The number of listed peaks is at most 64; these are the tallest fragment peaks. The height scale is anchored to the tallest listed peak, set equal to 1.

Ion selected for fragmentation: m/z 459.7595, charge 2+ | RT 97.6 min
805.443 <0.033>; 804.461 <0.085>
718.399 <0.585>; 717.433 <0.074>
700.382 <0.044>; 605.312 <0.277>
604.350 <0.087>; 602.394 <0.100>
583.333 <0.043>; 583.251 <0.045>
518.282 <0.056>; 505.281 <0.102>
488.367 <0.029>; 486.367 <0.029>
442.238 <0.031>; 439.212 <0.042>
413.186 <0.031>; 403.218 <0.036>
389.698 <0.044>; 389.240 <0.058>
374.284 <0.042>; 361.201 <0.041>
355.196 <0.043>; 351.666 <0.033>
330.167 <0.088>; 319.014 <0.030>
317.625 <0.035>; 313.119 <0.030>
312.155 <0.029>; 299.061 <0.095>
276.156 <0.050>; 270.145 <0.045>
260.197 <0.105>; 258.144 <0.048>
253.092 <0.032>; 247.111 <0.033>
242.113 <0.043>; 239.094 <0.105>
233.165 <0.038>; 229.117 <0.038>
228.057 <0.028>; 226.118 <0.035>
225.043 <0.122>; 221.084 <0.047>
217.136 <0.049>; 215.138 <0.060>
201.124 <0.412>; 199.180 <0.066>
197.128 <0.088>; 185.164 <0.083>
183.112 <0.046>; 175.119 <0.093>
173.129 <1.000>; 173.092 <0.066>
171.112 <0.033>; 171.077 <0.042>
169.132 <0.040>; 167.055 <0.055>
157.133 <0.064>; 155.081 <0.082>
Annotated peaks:
mz,ion
276.16,y2
389.24,y3
518.28,y4
605.31,y5
718.40,y6
201.12,b2
258.14,y2-H2O
700.38,y6-H2O
183.11,b2-H2O
173.13,a2
312.16,internal LSE-H2O
330.17,internal LSE
Proposed peptides:
1. SLLSELEK, 0.99
Molecular formula: C40H71N9O15; Cleavages seen: 5 of 7; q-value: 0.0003; Source protein: GTPase Obg (obg, O67849)

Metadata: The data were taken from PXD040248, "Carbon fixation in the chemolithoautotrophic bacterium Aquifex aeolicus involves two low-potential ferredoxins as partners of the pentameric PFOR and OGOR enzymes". The biological source of the sample is Aquifex aeolicus. Sample details: strain: VF5; material: cells; medium: SME mineral medium with thiosulfate under H2/CO2; time: late exponential phase; extract: total protein extract (5% SDS), S-Trap digestion. Digestion enzyme: trypsin. Instrument used: Q Exactive. Fragmentation used: HCD.